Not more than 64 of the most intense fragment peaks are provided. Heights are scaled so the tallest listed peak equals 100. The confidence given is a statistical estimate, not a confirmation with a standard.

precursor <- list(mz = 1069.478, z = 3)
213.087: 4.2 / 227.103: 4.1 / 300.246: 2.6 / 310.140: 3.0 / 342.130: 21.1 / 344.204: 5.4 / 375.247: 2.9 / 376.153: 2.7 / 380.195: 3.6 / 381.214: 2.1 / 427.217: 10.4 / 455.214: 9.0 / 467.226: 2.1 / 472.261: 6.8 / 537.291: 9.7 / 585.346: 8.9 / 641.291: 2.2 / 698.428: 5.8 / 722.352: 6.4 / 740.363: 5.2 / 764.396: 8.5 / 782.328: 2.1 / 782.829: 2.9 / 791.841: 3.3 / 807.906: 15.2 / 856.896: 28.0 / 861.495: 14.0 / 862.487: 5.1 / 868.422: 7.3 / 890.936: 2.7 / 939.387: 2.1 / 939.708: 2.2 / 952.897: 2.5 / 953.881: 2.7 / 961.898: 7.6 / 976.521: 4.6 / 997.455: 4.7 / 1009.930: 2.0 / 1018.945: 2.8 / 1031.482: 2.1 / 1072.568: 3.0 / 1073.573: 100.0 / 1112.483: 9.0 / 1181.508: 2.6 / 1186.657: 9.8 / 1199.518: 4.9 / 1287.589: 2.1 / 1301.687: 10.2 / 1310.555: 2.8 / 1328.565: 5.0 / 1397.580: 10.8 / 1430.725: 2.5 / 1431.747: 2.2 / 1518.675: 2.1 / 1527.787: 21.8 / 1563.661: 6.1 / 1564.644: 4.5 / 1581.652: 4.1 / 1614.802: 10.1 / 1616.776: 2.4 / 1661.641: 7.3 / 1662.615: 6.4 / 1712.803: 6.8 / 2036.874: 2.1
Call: LEHSSSVQEDSES(+79.97)PSPEDIPDYLLQYR(+6.02)
Confidence: 95%
Lower-ranked matches: LEHSSSVQEDSESPS(+79.97)PEDIPDYLLQYR(+6.02) (5%)
Molecular formula: C128[13C]6H203N34O55P; Monoisotopic mass: 3205.4072 Da; Share of listed intensity explained: 77%; Cleavages seen: 21 of 26; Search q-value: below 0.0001
Fragment matches, assuming the first: y(8) 1073.573, y(12) 1527.787, int. PED 342.130, y(13) 2+ 807.906, y(6) 861.495, b(13)-H3PO4 1397.580, y(10) 1301.687, y(13) 1614.802, y(9) 1186.657, y(8) 2+ 537.291, b(10) 1112.483, int. PEDI 455.214, y(4) 585.346, y(12) 2+ 764.396, b(18)-H3PO4 2+ 961.898, b(15)-H2O 1661.641, b(8) 868.422, y(3) 472.261, b(15)-NH3 1662.615, b(7)-H2O 722.352, y(5) 698.428, y(2) 344.204, b(7) 740.363, b(12) 1328.565, b(11) 1199.518, b(9) 997.455, y(7) 976.521, int. PD 213.087, int. PE 227.103, b(15)-H3PO4 1581.652, b(3) 380.195, b(12)-H2O 1310.555, int. PDY 376.153, y(15)-H3PO4 2+ 890.936, b(11)-H2O 1181.508, y(11) 1430.725, b(6) 641.291, b(4) 467.226

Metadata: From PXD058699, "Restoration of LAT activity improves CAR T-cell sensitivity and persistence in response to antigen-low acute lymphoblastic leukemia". Material from Homo sapiens was analysed. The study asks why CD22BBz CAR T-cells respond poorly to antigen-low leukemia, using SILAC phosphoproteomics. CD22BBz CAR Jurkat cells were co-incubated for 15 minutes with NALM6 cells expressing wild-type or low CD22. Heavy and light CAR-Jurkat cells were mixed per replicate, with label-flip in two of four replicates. Sample details: strain: Jurkat (CD22BBz CAR clone) co-incubated with NALM6; material: cells; time: 15 min co-incubation; extract: phosphopeptides (TiO2 and Fe-NTA enrichment); fraction: high pH fraction 5. The protein sample was treated with trypsin for digestion. Setup: Q Exactive HF-X, HCD.